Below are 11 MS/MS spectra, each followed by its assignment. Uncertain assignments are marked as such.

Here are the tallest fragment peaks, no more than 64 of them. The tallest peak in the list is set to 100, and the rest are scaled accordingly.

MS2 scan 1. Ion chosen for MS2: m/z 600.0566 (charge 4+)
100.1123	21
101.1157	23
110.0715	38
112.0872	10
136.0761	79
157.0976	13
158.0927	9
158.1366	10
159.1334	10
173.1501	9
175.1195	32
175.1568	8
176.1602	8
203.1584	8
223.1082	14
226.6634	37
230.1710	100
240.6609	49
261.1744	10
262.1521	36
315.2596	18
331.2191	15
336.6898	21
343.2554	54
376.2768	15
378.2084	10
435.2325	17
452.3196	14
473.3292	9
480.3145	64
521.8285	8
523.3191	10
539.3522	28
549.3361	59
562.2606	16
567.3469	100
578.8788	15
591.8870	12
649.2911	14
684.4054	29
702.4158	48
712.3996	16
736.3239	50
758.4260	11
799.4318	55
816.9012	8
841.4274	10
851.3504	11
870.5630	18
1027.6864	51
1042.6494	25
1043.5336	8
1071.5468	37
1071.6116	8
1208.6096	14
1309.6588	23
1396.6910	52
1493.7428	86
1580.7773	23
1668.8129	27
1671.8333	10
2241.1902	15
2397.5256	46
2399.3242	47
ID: (+229.16)-LHSYSSPSTK(+229.16)N(+0.98)SSGGGESR [0.99]
Mods: a TMT 6/10/11-plex tag on the N-terminus, a TMT 6/10/11-plex tag on K10 and deamidation on N11; Molecular formula: C94[13C]8H163N27[15N]2O37; Mass error: -0.0 ppm; Bonds covered: 14 of 18
Ion assignments: 110.0715 is Imm-H, 112.0872 is Imm-R-17, 136.0761 is Imm-Y, 158.0927 is y1-17, 175.1195 is y1, 230.1710 is cleaved tag, 240.6609 is b2^2, 262.1521 is y2, 315.2596 is a1, 343.2554 is b1, 452.3196 is a2, 480.3145 is b2, 539.3522 is a3, 549.3361 is b3-18, 562.2606 is y6, 567.3469 is b3, 649.2911 is y7, 712.3996 is b4-18, 736.3239 is y8, 758.4260 is internal-PSTK(+229.16)N(+0.98), 799.4318 is b5-18, 851.3504 is y9, 1208.6096 is y10, 1309.6588 is y11, 1396.6910 is y12, 1493.7428 is y13, 1580.7773 is y14

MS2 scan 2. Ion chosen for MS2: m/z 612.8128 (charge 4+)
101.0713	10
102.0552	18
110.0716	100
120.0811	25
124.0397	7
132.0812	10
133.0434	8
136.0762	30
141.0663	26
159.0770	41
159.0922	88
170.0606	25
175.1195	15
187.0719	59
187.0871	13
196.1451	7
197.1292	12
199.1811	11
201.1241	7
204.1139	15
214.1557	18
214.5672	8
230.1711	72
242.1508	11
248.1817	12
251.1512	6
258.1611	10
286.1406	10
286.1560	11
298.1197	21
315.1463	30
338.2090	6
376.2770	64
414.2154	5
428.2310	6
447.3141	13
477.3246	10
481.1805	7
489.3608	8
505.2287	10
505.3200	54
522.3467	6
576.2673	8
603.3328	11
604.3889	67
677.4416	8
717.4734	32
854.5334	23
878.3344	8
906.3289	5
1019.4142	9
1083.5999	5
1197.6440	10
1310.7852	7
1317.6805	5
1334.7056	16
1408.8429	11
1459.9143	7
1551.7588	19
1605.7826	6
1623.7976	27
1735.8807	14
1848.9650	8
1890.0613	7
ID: GEVWQLLAGC(+57.02)HNNDHLVEK(+229.16) [0.99]
Mods: carbamidomethylation on C10 and a TMT 6/10/11-plex tag on K19; Molecular formula: C104[13C]4H167N30[15N]O32S; Mass error: +0.1 ppm; Bonds covered: 13 of 18
Ion assignments: 101.0713 is Imm-Q, 102.0552 is Imm-E, 110.0716 is Imm-H, 133.0434 is Imm-C(cam), 159.0770 is a2, 159.0922 is Imm-W, 187.0719 is b2, 214.1557 is internal-QL-28, 230.1711 is cleaved tag, 242.1508 is internal-QL, 251.1512 is internal-HL, 258.1611 is internal-VW-28, 286.1406 is b3, 286.1560 is internal-VW, 315.1463 is internal-WQ, 376.2770 is y1, 414.2154 is internal-VWQ, 428.2310 is internal-WQL, 481.1805 is internal-HNND, 505.3200 is y2, 604.3889 is y3, 717.4734 is y4, 854.5334 is y5, 1083.5999 is y7, 1197.6440 is y8, 1317.6805 is y9-17, 1334.7056 is y9, 1551.7588 is y11, 1605.7826 is y12-17, 1735.8807 is y13, 1848.9650 is y14

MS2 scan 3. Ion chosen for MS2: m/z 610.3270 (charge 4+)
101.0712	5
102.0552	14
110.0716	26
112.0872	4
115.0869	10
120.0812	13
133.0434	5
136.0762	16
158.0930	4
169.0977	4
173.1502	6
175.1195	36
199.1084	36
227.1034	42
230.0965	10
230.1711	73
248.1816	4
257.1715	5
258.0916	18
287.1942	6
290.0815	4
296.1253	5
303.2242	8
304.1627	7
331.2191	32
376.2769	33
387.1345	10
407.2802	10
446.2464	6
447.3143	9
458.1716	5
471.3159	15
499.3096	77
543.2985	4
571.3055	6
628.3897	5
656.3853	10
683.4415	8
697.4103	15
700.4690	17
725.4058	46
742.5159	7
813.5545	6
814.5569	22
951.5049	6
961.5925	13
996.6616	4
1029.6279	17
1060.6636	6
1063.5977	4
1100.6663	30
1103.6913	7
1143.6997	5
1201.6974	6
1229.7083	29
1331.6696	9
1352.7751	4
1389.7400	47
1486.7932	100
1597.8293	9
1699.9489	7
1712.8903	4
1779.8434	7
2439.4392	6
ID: (+229.16)-TPAPEPEPC(+57.02)EASELPAK(+229.16)R selected as M+1 [0.99]
Mods: a TMT 6/10/11-plex tag on the N-terminus, carbamidomethylation on C9 and a TMT 6/10/11-plex tag on K17; Molecular formula: C100[13C]8H175N25[15N]2O34S; Bonds covered: 11 of 17
Ion assignments: 102.0552 is Imm-E, 112.0872 is Imm-R-17, 133.0434 is Imm-C(cam), 158.0930 is y1-17, 169.0977 is internal-PA, 175.1195 is y1, 199.1084 is internal-PE-28, 227.1034 is internal-PE, 230.0965 is internal-PC(+57.02)-28, 230.1711 is cleaved tag, 258.0916 is internal-PC(+57.02), 290.0815 is internal-C(+57.02)E, 303.2242 is a1, 331.2191 is b1, 387.1345 is internal-EPC(+57.02), 407.2802 is y5^2, 458.1716 is internal-PC(+57.02)EA, 471.3159 is a3, 499.3096 is b3, 683.4415 is y4-17, 697.4103 is a5, 700.4690 is y4, 725.4058 is b5, 813.5545 is y5, 814.5569 is y5 M+1, 951.5049 is b7, 1029.6279 is y7, 1100.6663 is y8, 1229.7083 is y9, 1389.7400 is y10, 1486.7932 is y11, 1597.8293 is y12-18, 1712.8903 is y13

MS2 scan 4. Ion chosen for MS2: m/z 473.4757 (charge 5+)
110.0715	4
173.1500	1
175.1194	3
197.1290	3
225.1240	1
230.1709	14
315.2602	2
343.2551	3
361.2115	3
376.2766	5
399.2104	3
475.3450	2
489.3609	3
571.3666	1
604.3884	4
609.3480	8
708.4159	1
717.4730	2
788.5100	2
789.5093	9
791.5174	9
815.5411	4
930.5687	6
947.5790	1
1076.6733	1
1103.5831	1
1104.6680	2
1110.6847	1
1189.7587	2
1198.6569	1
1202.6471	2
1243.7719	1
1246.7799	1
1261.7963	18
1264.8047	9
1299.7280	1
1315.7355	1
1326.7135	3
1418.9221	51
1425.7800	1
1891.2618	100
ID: QLGGK(+229.16)DGPPHQVLVVPLHSR [0.60]
Ion assignments: 110.0715 is Imm-H, 175.1194 is y1, 225.1240 is b2-17, 230.1709 is cleaved tag, 399.2104 is y3, 609.3480 is y5, 708.4159 is y6, 1198.6569 is b10-18, 1326.7135 is b11-18, 1425.7800 is b12-18

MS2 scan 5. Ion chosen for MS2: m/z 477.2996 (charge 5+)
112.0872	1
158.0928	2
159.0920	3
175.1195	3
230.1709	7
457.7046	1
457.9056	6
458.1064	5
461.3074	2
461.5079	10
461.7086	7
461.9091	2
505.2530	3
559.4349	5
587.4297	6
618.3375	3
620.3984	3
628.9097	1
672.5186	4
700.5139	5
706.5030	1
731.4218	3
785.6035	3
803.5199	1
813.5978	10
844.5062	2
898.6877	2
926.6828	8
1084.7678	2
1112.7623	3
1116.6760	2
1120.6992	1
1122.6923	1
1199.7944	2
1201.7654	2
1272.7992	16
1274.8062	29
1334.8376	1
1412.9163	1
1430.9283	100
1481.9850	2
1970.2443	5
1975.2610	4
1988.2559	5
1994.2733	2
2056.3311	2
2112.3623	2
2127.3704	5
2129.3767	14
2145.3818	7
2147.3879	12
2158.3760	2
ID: (+229.16)-K(+229.16)LLSVAEK(+229.16)HGLTLER selected as M+1 [0.40]
Ion assignments: 112.0872 is Imm-R-17, 158.0928 is y1-17, 175.1195 is y1, 230.1709 is cleaved tag, 559.4349 is a1, 587.4297 is b1, 672.5186 is a2, 700.5139 is b2, 785.6035 is a3, 813.5978 is b3

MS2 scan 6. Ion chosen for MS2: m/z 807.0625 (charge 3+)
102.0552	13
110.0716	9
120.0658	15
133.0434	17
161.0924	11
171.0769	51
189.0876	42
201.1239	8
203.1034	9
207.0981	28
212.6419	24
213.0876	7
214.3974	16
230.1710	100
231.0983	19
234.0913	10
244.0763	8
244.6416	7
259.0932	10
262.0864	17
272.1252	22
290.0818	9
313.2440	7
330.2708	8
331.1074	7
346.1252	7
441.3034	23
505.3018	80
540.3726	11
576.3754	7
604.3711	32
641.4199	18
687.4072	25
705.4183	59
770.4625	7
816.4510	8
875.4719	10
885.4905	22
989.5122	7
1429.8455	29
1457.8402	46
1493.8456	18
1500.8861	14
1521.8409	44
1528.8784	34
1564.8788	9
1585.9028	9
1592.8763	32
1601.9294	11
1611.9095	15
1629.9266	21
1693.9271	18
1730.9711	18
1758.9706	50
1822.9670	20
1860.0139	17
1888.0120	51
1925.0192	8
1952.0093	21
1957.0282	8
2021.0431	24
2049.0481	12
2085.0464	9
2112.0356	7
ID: K(+229.16)M(+15.99)VTEDQSK(+229.16)ATEEC(+57.02)TST [0.98]
Mods: a TMT 6/10/11-plex tag on K1, oxidation on M2, a TMT 6/10/11-plex tag on K9 and carbamidomethylation on C14; Molecular formula: C92[13C]8H169N23[15N]2O39S2; Mass error: -0.1 ppm; Bonds covered: 11 of 16
Ion assignments: 102.0552 is y1-18, 120.0658 is y1, 133.0434 is Imm-C(cam), 189.0876 is y2-18, 207.0981 is y2, 230.1710 is cleaved tag, 244.6416 is b2-17^2, 330.2708 is a1, 346.1252 is internal-TED, 441.3034 is b2-64, 505.3018 is b2, 540.3726 is b3-64, 576.3754 is a3, 604.3711 is b3, 641.4199 is b4-64, 687.4072 is b4-18, 705.4183 is b4, 770.4625 is b5-64, 816.4510 is b5-18, 885.4905 is b6-64, 1457.8402 is b9-64, 1493.8456 is a9, 1521.8409 is b9, 1528.8784 is b10-64, 1564.8788 is a10, 1592.8763 is b10, 1629.9266 is b11-64, 1693.9271 is b11, 1758.9706 is b12-64, 1822.9670 is b12, 1888.0120 is b13-64, 1952.0093 is b13, 2112.0356 is b14

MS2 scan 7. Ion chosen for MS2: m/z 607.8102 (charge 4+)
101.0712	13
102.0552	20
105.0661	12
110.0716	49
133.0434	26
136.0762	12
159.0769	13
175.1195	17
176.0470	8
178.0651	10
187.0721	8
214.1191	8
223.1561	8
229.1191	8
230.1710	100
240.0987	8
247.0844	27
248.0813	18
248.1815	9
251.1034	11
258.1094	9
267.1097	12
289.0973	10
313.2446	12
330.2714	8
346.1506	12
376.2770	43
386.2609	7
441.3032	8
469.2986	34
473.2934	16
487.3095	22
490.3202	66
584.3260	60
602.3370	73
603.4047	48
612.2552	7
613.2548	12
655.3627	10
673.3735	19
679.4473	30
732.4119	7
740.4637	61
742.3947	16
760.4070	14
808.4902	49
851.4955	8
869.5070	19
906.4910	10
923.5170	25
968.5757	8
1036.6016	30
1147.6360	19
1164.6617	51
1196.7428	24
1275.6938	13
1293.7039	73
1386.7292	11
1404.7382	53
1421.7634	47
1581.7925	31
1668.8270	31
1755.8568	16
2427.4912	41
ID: EK(+229.16)DASSC(+57.02)QEQLDEFRK(+229.16) [0.99]
Mods: a TMT 6/10/11-plex tag on K2, carbamidomethylation on C7 and a TMT 6/10/11-plex tag on K16; Molecular formula: C96[13C]8H168N26[15N]2O36S; Mass error: +0.5 ppm; Bonds covered: 13 of 15
Ion assignments: 101.0712 is Imm-Q, 102.0552 is a1, 133.0434 is Imm-C(cam), 159.0769 is internal-AS, 187.0721 is internal-DA, 229.1191 is internal-LD, 230.1710 is cleaved tag, 240.0987 is internal-QE-18, 258.1094 is internal-QE, 289.0973 is internal-C(+57.02)Q, 376.2770 is y1, 469.2986 is b2-18, 473.2934 is internal-K(+229.16)D, 487.3095 is b2, 584.3260 is b3-18, 602.3370 is b3, 655.3627 is b4-18, 673.3735 is b4, 679.4473 is y3, 732.4119 is a5, 742.3947 is b5-18, 760.4070 is b5, 808.4902 is y4, 906.4910 is y5-17, 923.5170 is y5, 1036.6016 is y6, 1147.6360 is y7-17, 1164.6617 is y7, 1275.6938 is y8-18, 1293.7039 is y8, 1404.7382 is y9-17, 1421.7634 is y9, 1581.7925 is y10, 1668.8270 is y11, 1755.8568 is y12

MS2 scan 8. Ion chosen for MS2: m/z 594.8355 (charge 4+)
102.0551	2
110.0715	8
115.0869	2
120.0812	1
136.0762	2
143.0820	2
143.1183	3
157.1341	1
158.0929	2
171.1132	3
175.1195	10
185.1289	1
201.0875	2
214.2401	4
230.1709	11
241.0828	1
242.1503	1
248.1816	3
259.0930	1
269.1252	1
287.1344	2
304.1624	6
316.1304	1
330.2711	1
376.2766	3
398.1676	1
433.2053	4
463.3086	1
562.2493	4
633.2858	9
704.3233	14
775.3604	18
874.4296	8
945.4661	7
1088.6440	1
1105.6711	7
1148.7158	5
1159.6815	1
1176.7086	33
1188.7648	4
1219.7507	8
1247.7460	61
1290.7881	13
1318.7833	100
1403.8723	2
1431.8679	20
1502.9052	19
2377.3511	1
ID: K(+229.16)PPARPSAAAAAIAVAAAEEER [0.98]
Mods: a TMT 6/10/11-plex tag on K1; Molecular formula: C100[13C]4H175N30[15N]O32; Mass error: +0.2 ppm; Bonds covered: 13 of 21
Ion assignments: 102.0551 is Imm-E, 115.0869 is internal-AA-28, 143.0820 is internal-AA, 143.1183 is internal-AV-28, 157.1341 is internal-AI-28, 158.0929 is y1-17, 171.1132 is internal-AV, 175.1195 is y1, 185.1289 is internal-AI, 201.0875 is internal-AE, 230.1709 is cleaved tag, 241.0828 is internal-EE-18, 242.1503 is internal-AVA, 259.0930 is internal-EE, 287.1344 is y2-17, 304.1624 is y2, 330.2711 is a1, 433.2053 is y3, 562.2493 is y4, 633.2858 is y5, 704.3233 is y6, 775.3604 is y7, 874.4296 is y8, 945.4661 is y9, 1088.6440 is b9-17, 1105.6711 is b9, 1148.7158 is a10, 1159.6815 is b10-17, 1176.7086 is b10, 1219.7507 is a11, 1247.7460 is b11, 1290.7881 is a12, 1318.7833 is b12, 1403.8723 is a13, 1431.8679 is b13, 1502.9052 is b14

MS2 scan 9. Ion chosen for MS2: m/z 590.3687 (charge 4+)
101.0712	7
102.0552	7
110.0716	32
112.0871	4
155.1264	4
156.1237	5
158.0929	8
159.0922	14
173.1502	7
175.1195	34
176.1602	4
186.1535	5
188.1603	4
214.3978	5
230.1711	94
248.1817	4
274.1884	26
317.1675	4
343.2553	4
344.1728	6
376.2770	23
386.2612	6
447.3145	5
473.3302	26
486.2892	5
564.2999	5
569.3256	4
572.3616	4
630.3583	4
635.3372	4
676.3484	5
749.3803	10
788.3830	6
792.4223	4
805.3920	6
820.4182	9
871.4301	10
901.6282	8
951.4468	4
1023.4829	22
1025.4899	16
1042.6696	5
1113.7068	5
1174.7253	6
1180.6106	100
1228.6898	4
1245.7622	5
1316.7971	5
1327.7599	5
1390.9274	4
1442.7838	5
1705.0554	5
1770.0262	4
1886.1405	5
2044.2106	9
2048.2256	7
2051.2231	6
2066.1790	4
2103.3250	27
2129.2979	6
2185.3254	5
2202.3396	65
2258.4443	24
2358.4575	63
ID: (+229.16)-LNK(+229.16)K(+100.02)AASGEAK(+229.16)PK(+229.16) [0.35]
Ion assignments: 102.0552 is Imm-E, 230.1711 is cleaved tag, 343.2553 is b1, 376.2770 is y1, 473.3302 is y2, 901.6282 is y4, 1042.6696 is b4, 1113.7068 is b5, 1174.7253 is y7, 1245.7622 is y8, 1316.7971 is y9, 1886.1405 is b11, 2358.4575 is p

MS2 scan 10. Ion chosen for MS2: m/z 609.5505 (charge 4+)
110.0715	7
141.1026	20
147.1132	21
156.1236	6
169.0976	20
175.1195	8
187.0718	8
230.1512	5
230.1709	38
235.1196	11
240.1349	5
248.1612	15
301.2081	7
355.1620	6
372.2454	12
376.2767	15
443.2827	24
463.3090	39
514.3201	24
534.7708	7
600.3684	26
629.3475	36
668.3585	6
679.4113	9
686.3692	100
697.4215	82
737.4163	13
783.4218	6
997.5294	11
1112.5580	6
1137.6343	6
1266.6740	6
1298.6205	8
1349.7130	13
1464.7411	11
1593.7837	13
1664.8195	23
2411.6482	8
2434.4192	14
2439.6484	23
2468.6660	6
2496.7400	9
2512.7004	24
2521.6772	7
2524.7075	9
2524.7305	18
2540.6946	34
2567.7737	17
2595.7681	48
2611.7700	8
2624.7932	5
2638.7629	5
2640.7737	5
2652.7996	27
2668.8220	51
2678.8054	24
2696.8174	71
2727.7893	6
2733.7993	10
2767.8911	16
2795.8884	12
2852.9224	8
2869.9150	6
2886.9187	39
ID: (+229.16)-AAAADGPPAADGEDGQDPHSK(+229.16) [0.99]
Mods: a TMT 6/10/11-plex tag on the N-terminus and a TMT 6/10/11-plex tag on K21; Molecular formula: C96[13C]8H161N27[15N]2O38; Mass error: -1.5 ppm; Bonds covered: 14 of 20
Ion assignments: 110.0715 is Imm-H, 230.1709 is cleaved tag, 240.1349 is internal-PAA, 301.2081 is b1, 355.1620 is internal-PAAD, 372.2454 is b2, 376.2767 is y1, 443.2827 is b3, 463.3090 is y2, 514.3201 is b4, 600.3684 is y3, 629.3475 is b5, 668.3585 is b6-18, 679.4113 is y4-18, 686.3692 is b6, 697.4215 is y4, 783.4218 is b7, 997.5294 is y7, 1112.5580 is y8, 1298.6205 is y10

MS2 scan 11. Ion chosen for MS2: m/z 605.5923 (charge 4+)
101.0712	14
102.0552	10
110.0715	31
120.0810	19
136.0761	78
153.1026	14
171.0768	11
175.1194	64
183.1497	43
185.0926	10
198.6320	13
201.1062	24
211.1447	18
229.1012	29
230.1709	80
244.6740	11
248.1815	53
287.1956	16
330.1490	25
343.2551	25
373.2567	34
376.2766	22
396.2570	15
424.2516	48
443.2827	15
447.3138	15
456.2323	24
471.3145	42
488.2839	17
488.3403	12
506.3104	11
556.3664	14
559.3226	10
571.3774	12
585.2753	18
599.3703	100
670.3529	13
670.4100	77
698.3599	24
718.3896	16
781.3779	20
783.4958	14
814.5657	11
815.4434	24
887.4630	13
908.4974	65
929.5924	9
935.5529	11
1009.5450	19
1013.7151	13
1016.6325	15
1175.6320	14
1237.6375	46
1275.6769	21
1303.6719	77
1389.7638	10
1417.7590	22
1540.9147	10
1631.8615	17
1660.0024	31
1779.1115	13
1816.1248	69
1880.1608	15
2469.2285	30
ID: (+229.16)-IQQALTSPLPMTPILEGSHR selected as M+1 [0.99]
Mods: a TMT 6/10/11-plex tag on the N-terminus; Molecular formula: C104[13C]4H181N28[15N]O31S; Bonds covered: 12 of 19
Ion assignments: 101.0712 is Imm-Q, 102.0552 is Imm-E, 110.0715 is Imm-H, 175.1194 is y1, 230.1709 is cleaved tag, 330.1490 is internal-PMT, 343.2551 is b1, 456.2323 is y4, 471.3145 is b2, 571.3774 is a3, 585.2753 is y5, 599.3703 is b3, 670.4100 is b4, 698.3599 is y6, 783.4958 is b5, 908.4974 is y8, 1009.5450 is y9, 1237.6375 is y11

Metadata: Material from Homo sapiens was analysed. Digestion protease: trypsin. Instrument for these spectra: Q Exactive HF-X. Peaks come from MaxQuant's processed lists, in which most multiply charged fragments are given as 1+.